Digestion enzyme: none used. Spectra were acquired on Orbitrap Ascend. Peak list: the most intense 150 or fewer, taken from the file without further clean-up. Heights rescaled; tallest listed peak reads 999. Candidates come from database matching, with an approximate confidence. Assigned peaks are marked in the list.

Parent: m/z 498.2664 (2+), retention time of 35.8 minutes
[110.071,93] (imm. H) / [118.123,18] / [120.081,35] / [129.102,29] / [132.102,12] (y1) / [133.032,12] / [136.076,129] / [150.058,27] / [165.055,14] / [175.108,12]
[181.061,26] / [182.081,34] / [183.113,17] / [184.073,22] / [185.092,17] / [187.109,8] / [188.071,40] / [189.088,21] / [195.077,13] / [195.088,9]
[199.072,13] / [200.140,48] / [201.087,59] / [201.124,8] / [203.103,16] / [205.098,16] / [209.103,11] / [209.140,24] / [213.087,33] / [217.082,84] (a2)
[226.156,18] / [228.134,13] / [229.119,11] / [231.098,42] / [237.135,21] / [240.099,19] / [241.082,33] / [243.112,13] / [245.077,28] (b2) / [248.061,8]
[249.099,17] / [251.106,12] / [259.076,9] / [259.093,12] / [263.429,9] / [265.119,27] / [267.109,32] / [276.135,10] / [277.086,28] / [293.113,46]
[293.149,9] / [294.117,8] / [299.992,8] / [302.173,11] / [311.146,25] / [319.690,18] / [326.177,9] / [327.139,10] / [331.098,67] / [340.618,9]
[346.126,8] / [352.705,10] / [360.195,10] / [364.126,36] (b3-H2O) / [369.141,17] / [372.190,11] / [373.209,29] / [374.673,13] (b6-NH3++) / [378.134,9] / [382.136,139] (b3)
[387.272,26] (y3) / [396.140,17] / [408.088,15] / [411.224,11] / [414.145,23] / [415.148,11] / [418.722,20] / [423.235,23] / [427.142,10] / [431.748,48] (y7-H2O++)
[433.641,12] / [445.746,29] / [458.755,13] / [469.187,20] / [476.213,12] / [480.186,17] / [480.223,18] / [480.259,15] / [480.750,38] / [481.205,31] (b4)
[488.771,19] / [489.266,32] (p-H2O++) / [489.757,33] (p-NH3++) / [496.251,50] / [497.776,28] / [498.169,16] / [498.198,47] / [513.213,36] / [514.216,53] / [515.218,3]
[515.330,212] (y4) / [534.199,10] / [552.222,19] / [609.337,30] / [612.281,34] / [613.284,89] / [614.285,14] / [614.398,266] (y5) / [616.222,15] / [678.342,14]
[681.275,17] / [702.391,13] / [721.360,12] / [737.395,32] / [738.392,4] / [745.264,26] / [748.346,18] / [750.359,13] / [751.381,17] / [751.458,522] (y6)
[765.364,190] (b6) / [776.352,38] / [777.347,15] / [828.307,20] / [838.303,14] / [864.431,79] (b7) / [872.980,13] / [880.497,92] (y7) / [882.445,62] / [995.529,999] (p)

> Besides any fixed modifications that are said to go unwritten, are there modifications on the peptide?
Negative.

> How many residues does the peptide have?
Peptide length = 8 residues.

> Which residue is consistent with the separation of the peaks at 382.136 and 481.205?
With a residue mass of 99.068, valine (V) matches the gap of 99.069.

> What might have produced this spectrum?
DEHVQRVL (99%)

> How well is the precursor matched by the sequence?
The calculated m/z equals 498.2671; accordingly, the error equals -1.4 ppm.

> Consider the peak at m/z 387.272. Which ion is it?
m/z 387.272 = y3; the last 3 residues (RVL), charge 1+.

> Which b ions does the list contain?
b2, b3, b4, b6 and b7.

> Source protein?
Axin-1 (AXIN1, O15169), residues 472 to 479.